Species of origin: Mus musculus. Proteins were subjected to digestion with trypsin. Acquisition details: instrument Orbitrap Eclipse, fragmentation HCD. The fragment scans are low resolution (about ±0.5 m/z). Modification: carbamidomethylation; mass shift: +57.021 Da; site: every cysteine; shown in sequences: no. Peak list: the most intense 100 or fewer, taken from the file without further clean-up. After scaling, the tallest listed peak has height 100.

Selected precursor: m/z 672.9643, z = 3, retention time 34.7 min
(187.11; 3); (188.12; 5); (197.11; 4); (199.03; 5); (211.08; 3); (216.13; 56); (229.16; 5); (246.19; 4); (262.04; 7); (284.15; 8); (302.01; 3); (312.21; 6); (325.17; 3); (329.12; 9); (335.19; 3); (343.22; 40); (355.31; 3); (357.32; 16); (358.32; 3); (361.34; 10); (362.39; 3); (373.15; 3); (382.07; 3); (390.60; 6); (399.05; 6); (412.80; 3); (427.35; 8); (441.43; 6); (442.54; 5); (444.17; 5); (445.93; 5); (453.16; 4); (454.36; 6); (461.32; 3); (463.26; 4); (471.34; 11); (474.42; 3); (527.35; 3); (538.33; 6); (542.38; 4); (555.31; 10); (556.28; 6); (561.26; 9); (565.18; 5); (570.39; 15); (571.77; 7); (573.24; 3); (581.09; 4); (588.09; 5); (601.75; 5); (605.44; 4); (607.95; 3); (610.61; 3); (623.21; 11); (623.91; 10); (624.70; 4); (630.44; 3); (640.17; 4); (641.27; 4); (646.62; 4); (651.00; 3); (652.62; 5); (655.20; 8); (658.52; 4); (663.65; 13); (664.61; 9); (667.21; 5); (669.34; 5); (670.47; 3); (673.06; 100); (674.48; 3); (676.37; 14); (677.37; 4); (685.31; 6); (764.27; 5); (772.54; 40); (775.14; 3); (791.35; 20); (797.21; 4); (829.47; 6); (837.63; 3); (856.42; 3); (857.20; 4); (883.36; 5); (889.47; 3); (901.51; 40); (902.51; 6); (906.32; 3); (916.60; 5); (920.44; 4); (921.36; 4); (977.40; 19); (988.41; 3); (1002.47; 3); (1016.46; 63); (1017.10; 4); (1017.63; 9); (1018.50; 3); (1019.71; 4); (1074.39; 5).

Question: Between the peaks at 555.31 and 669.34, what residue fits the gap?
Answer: Between the peaks lies a gap of 114.03, matching asparagine (N), for which the residue mass is 114.04.

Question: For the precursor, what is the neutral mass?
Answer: Result 2015.871 Da; calc: (m/z − 1.00728) × 3.

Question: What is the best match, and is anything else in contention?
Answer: PVDENNQQDGEDDSLVSR
Posterior probability: 0.99

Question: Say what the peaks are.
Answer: 197.11 = b2; 262.04 = y2; 284.15 = a3; 312.21 = b3; 343.22 = y3-H2O; 474.42 = y4; 555.31 = b5; 561.26 = y5; 667.21 = precursor-H2O+++; 669.34 = b6; 676.37 = y6; 677.37 = y6 isotope; 772.54 = b14++; 791.35 = y7; 797.21 = b7; 920.44 = y8; 977.40 = y9